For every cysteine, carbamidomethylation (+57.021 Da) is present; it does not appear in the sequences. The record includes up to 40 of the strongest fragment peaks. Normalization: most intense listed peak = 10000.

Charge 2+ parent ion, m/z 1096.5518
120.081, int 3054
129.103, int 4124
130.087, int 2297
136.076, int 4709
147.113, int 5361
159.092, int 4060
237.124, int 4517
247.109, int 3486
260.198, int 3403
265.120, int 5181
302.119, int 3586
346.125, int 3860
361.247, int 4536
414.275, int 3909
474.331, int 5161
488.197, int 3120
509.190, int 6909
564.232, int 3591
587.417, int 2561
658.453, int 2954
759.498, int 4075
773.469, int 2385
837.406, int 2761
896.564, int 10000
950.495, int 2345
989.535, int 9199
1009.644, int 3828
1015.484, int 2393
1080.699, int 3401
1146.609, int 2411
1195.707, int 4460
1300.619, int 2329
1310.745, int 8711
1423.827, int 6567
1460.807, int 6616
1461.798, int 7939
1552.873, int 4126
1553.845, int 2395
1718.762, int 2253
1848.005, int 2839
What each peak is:
mz,ion
147.113,y1 +K
260.198,y2 +L
361.247,y3 +T
474.331,y4 +L
587.417,y5 +I
658.453,y6 +A
759.498,y7 +T
896.564,y8 +H
1009.644,y9 +I
1080.699,y10 +A
1195.707,y11 +D
1310.745,y12 +D
1423.827,y13 +L
1552.873,y14 +E
265.120,b2 +YT
509.190,b4 +ED
1718.762,b15
129.103,y1-H2O
130.087,y1-NH3
247.109,b2-H2O
237.124,a2
346.125,internal TED
136.076,imm. Y
Peptide matches:
  YTEDMELDDAIHTAILTLK (firm, 99%)
PTMs: none | Chemical formula: C96H154N22O34S | Explained intensity: 62% | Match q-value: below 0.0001 | Precursor neutral mass: 2191.089 Da | Stretches of unproven order: Y1-T2, E3-D4

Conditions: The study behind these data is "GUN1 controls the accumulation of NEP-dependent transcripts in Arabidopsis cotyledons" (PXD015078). The sample analysed here came from Arabidopsis thaliana. Soluble proteins from ground 6 DAS seedlings in HEPES buffer, short SDS-PAGE, in-gel trypsin digestion; nanoLC on a 40 cm C18 column, 60 min gradient, Q Exactive HF DDA (top 30). Sample conditions: strain: Col-0; genotype: wild type; material: seedlings (cotyledons); treatment: lincomycin; time: 6 days after sowing; extract: soluble protein fraction. Enzymatic digestion was performed using trypsin.